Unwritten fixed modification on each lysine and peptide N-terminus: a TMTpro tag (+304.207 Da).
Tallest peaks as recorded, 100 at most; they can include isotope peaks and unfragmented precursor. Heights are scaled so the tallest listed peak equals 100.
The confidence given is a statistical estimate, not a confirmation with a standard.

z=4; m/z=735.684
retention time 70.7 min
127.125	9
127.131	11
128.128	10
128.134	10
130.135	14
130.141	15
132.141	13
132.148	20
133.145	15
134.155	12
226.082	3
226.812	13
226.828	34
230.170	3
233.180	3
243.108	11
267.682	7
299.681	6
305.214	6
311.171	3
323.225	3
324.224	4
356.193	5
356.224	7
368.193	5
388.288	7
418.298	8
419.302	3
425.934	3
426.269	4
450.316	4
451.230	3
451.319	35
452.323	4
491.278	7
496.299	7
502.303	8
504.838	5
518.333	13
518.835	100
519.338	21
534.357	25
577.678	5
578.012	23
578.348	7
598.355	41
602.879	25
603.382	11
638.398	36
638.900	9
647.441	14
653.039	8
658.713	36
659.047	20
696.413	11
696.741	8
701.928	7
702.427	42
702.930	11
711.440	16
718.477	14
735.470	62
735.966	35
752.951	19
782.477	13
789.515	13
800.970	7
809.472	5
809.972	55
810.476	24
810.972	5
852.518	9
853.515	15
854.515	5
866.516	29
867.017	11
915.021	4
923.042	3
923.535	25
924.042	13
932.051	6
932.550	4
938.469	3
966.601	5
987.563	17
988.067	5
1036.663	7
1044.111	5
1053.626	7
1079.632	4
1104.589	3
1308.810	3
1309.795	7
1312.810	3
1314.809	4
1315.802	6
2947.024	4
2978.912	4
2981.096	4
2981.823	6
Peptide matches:
1) ADLKPAAQTNINQLAAIM[Oxidation]K (confidence 99%)
Modifications: oxidation on M18 | Chemical formula: C111[13C]21H226N28[15N]6O37S | Backbone bonds with an ion: 15 of 18 | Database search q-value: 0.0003 | Taxon: Bdellovibrio bacteriovorus | Residues whose order the peaks leave open: A1-D2, L3-K4, P5-A6
Assigned peaks: 451.319 is y(1); 598.355 is y(2); 299.681 is y(2)^2; 711.440 is y(3); 356.224 is y(3)^2; 782.477 is y(4); 853.515 is y(5); 966.601 is y(6); 491.278 is b(2); 1036.663 is b(4); 518.835 is b(4)^2; 602.879 is b(6)^2; 638.398 is b(7)^2; 702.427 is b(8)^2; 752.951 is b(9)^2; 809.972 is b(10)^2; 866.516 is b(11)^2; 923.535 is b(12)^2; 987.563 is b(13)^2; 1044.111 is b(14)^2; 1079.632 is b(15)^2; 534.357 is y(2)-CH4SO; 267.682 is y(2)-CH4SO^2; 647.441 is y(3)-CH4SO; 324.224 is y(3)-CH4SO^2; 718.477 is y(4)-CH4SO; 789.515 is y(5)-CH4SO; 800.970 is b(10)-H2O^2; 915.021 is b(12)-NH3^2; 243.108 is int. NQ; 356.193 is int. INQ; 368.193 is int. PAAQ; 305.214 is cleaved tag; 127.125 is reporter; 127.131 is reporter; 128.128 is reporter; 128.134 is reporter; 130.135 is reporter; 130.141 is reporter; 132.141 is reporter; 132.148 is reporter; 133.145 is reporter; 134.155 is reporter; 452.323 is y(1)+i; 519.338 is b(4)^2+i; 603.382 is b(6)^2+i; 638.900 is b(7)^2+i; 702.930 is b(8)^2+i; 810.476 is b(10)^2+i; 810.972 is b(10)^2+2i; 854.515 is y(5)+i; 867.017 is b(11)^2+i; 924.042 is b(12)^2+i; 988.067 is b(13)^2+i

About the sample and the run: The sample under study is from Bdellovibrio bacteriovorus HD100. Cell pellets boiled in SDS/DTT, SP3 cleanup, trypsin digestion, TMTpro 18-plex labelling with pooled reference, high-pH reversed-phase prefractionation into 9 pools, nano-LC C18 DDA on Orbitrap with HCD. Recorded for this sample: strain: HD100 and K-12 MG1655; material: cell pellet; genotype: wild type; medium: Ca/HEPES buffer. The enzyme used for digestion was trypsin. The instrument in this experiment was Orbitrap Fusion Lumos.